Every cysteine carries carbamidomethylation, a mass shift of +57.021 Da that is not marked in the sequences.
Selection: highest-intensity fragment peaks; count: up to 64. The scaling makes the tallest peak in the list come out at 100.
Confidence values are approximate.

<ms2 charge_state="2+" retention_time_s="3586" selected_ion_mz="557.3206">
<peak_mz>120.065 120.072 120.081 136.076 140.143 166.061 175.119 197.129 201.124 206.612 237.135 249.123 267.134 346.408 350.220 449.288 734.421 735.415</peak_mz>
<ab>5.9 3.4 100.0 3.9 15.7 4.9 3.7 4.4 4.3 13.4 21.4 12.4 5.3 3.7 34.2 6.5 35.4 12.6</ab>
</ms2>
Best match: VHLVGIDIFT [99%]
Elemental formula: C53H84N12O14; Calculated mass: 1112.6230 Da; Error: +3.3 ppm
Fragment ions:
ion	m/z
y1+	120.065
immonium F	120.081
b2+	237.135
y2-H2O+	249.123
y2+	267.134
b3+	350.220
b4+	449.288
b7+	734.421

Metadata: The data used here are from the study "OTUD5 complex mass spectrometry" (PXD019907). The analysed material came from Homo sapiens. Conditions of this sample: strain: Hep3B; material: nuclear extract; genotype: stable Flag-OTUD5 overexpression; treatment: bait: Flag-OTUD5; medium: DMEM with 10% FBS; extract: anti-Flag M2 immunoprecipitation. The proteins underwent trypsin digestion. How were the spectra acquired? On Q Exactive HF, using HCD.